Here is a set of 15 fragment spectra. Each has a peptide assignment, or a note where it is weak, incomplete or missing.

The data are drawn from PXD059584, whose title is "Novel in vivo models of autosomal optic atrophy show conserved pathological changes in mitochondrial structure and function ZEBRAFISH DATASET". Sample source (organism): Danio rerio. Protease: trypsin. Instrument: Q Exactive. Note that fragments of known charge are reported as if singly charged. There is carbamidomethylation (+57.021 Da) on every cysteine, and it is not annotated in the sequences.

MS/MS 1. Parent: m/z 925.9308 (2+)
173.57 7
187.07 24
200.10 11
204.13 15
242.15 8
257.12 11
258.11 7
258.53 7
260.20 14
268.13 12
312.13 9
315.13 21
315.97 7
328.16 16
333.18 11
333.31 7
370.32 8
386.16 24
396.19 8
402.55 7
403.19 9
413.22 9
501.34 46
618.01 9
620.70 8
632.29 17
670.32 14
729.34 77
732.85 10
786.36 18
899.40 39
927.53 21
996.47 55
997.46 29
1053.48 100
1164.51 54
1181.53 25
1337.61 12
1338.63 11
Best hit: not identified

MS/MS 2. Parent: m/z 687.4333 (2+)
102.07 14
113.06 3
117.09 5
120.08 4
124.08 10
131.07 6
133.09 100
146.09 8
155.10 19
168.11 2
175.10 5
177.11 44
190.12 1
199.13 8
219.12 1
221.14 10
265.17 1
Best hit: unidentified

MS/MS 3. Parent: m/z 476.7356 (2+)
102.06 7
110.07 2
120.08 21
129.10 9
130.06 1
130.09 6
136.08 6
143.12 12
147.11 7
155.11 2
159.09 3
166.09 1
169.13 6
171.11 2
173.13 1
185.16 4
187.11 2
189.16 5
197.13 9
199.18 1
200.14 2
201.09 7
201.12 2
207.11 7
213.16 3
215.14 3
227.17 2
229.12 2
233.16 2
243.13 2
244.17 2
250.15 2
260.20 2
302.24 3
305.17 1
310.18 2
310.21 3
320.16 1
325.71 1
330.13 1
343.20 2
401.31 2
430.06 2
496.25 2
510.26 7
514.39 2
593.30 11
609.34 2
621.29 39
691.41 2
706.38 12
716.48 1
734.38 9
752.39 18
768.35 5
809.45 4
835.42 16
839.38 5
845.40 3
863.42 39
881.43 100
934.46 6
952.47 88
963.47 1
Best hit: no confident match

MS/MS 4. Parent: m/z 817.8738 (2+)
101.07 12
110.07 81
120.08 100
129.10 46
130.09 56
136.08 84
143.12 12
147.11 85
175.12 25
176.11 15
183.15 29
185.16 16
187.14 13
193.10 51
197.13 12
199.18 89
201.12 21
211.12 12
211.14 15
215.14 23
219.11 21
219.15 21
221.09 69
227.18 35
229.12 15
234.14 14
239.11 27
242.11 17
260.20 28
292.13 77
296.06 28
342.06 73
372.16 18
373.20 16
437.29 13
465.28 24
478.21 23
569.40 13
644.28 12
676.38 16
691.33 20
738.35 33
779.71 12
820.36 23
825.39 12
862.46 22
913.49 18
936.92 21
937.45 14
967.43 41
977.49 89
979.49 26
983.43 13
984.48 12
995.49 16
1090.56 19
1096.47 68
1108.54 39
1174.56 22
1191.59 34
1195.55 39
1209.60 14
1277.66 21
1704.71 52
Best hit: no confident match

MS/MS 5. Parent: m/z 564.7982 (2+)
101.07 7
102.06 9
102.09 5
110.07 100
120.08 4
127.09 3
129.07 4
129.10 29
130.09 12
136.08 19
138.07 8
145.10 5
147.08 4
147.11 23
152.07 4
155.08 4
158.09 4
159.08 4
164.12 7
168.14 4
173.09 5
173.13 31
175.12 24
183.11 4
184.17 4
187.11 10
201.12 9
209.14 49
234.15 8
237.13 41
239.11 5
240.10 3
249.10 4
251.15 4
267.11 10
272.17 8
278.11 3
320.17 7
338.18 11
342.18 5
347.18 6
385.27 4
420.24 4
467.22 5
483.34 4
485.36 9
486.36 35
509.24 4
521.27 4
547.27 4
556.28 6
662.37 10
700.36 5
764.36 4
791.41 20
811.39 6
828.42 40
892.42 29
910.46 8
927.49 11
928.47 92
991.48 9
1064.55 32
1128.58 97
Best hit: no peptide assigned

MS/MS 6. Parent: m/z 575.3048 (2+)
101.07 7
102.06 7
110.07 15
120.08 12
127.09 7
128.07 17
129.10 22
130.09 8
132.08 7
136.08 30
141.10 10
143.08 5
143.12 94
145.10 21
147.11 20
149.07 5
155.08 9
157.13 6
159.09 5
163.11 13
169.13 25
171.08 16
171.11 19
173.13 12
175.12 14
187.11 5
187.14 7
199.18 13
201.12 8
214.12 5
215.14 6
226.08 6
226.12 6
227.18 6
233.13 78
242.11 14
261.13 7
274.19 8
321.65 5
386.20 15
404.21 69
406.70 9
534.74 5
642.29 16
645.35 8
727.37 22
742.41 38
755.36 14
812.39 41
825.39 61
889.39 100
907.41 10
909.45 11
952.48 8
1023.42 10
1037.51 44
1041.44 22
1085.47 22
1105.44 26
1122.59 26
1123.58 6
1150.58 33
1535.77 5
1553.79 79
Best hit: not identified

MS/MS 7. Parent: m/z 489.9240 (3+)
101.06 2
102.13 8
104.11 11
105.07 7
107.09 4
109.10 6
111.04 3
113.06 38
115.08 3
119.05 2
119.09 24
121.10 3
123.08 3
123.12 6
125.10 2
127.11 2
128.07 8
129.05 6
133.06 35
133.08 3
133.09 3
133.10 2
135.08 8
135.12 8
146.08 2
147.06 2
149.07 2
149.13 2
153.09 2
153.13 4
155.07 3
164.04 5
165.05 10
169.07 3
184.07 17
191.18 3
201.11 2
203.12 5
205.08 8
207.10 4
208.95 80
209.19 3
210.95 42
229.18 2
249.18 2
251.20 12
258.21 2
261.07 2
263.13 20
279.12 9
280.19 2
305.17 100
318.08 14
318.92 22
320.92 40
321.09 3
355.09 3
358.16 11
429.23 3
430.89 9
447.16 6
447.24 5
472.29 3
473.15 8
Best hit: no confident match

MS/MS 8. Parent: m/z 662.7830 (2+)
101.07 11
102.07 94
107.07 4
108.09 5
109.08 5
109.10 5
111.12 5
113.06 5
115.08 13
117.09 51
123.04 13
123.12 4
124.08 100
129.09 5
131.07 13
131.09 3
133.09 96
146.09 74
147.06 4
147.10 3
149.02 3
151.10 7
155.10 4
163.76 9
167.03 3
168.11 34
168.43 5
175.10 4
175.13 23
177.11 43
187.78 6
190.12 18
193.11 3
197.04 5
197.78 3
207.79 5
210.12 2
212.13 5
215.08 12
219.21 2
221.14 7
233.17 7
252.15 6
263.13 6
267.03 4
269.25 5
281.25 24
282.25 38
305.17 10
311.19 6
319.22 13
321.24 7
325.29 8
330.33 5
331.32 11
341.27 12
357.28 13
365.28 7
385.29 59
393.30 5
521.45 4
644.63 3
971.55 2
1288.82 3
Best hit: no confident match

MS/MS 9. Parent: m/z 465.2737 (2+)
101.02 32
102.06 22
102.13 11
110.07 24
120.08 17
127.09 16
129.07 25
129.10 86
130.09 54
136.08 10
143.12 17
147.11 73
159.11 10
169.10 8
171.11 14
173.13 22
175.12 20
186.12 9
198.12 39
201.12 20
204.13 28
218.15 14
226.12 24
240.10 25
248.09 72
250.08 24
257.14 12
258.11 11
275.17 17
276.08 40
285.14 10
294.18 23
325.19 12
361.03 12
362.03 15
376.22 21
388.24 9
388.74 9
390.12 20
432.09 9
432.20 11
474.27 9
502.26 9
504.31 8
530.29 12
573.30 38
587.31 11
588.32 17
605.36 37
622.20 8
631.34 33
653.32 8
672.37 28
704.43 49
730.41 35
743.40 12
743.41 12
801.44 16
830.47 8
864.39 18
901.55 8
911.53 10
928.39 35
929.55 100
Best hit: unassigned

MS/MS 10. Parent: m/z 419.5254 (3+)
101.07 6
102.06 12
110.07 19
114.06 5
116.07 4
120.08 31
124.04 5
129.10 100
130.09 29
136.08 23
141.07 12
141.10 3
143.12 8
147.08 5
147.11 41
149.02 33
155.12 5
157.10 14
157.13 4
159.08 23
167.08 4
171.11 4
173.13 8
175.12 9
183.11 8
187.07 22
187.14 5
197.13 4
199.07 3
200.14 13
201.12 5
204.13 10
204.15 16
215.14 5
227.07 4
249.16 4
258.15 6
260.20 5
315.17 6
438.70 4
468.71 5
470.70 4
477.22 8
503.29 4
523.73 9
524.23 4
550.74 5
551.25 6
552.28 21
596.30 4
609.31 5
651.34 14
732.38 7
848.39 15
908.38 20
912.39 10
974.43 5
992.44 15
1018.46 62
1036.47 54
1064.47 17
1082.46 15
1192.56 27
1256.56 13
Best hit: none found

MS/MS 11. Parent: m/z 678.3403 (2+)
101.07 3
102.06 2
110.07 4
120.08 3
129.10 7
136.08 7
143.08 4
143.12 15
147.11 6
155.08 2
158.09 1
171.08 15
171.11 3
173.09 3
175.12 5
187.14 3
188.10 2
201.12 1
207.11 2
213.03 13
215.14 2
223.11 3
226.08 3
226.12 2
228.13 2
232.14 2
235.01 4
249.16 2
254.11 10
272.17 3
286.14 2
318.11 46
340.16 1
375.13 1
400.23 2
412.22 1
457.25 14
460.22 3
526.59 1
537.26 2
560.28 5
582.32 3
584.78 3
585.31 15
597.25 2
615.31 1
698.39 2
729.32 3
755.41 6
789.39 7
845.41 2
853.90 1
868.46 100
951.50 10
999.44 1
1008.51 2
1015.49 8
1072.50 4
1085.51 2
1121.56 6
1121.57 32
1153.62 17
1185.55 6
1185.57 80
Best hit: unassigned

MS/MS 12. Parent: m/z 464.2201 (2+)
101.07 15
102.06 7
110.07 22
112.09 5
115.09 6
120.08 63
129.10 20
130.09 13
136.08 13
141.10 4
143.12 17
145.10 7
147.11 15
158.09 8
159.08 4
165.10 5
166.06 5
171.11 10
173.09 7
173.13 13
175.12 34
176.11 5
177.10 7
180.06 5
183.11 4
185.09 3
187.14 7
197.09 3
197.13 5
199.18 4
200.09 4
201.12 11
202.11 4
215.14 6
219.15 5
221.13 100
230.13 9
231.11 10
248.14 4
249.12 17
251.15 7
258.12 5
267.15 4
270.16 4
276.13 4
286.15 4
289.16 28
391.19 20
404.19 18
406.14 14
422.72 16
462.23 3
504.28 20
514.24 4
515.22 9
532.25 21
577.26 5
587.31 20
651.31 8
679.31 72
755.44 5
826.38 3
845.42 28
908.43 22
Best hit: TFFQDGGR
Assignment confidence: 0.98
Precursor mass error: +1.1 ppm; Taxon: Danio rerio
Peak annotations:
  221.13 a_2
  679.31 y_6
  120.08 imm(F)
  175.12 y_1
  289.16 y_3
  532.25 y_5
  404.19 y_4
  249.12 b_2
  101.07 imm(Q)
  231.11 b_2-H2O
  515.22 y_5-NH3
  158.09 y_1-NH3
  112.09 imm(R-NH3)
  276.13 int. FQ
  248.14 int. FQ-CO
  826.38 y_7

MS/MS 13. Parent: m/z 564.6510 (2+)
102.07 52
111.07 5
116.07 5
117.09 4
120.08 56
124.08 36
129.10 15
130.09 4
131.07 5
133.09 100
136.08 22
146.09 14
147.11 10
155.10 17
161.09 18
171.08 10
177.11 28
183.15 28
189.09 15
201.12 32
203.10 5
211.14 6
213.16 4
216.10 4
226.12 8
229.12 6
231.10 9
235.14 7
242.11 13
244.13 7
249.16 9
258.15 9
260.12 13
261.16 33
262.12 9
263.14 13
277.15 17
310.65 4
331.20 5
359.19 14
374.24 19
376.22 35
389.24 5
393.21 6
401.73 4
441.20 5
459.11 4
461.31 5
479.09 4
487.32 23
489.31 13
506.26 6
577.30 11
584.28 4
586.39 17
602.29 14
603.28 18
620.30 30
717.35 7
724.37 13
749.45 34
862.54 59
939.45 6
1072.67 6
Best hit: unassigned

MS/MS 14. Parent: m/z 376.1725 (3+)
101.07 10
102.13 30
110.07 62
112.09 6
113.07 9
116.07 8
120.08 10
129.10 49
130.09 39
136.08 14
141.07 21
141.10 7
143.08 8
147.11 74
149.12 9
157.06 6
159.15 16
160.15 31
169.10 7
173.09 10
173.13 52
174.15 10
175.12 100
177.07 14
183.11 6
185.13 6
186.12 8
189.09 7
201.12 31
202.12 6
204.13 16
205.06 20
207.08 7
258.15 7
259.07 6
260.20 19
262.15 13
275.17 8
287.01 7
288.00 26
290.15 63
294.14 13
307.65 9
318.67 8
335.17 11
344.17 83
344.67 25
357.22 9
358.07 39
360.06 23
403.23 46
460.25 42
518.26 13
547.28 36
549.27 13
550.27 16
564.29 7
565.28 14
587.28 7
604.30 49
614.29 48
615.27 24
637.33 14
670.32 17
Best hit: unassigned

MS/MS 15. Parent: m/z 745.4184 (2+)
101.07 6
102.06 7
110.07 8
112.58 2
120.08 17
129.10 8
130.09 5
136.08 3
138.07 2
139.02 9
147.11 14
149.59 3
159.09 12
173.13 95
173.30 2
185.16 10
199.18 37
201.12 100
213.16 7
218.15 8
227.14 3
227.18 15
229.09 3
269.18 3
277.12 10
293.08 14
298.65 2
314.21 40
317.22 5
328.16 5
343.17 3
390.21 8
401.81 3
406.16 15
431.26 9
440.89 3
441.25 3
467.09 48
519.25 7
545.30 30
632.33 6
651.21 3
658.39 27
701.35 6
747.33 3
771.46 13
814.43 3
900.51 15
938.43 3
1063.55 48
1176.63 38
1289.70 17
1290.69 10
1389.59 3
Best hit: TVLLPFSQQELSK
Assignment confidence: 0.55
Alternative assignments: anything else (0.45)
Peak annotations:
  201.12 b_2
  173.13 a_2
  1063.55 y_9
  314.21 b_3
  1176.63 y_10
  199.18 int. LL-CO
  120.08 imm(F)
  1289.70 y_11
  227.18 int. LL
  147.11 y_1
  185.16 int. VL-CO
  129.10 y_1-H2O
  213.16 int. VL
  102.06 imm(E)
  101.07 imm(Q)
  130.09 y_1-NH3